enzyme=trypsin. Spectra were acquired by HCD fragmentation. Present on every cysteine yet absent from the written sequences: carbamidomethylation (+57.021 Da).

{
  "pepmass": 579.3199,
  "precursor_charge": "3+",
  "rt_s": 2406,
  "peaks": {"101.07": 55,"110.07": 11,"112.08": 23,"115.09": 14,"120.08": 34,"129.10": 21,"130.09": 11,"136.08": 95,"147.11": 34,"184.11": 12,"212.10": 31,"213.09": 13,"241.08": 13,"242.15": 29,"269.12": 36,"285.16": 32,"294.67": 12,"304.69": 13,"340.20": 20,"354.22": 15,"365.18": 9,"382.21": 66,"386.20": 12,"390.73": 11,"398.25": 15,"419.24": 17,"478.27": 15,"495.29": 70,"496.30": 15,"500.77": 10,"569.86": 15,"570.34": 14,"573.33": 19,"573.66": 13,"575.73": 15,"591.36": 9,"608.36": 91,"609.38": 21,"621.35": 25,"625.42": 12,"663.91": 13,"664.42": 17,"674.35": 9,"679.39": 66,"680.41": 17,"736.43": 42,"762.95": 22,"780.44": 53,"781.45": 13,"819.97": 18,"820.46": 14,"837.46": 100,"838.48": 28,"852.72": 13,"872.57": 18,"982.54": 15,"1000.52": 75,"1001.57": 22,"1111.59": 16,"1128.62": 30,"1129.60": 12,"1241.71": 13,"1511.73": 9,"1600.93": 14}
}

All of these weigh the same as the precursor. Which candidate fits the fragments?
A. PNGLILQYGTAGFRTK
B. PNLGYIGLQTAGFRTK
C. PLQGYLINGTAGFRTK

A, that is, PNGLILQYGTAGFRTK.

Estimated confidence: very strong
Peak labels: 101.07 -> imm Q, 120.08 -> imm F, 129.10 -> y1-18, 130.09 -> y1-17, 136.08 -> imm Y, 147.11 -> y1, 184.11 -> a2, 212.10 -> b2, 242.15 -> int. LQ, 269.12 -> b3, 285.16 -> int. NGL, 340.20 -> y6(2+), 365.18 -> b4-17, 382.21 -> b4, 390.73 -> y7(2+), 419.24 -> y8(2+), 478.27 -> b5-17, 495.29 -> b5, 500.77 -> y9(2+), 591.36 -> b6-17, 608.36 -> y5, 621.35 -> y11(2+), 679.39 -> y6, 736.43 -> b7, 780.44 -> y7, 837.46 -> y8, 1000.52 -> y9, 1111.59 -> b11-17, 1128.62 -> b11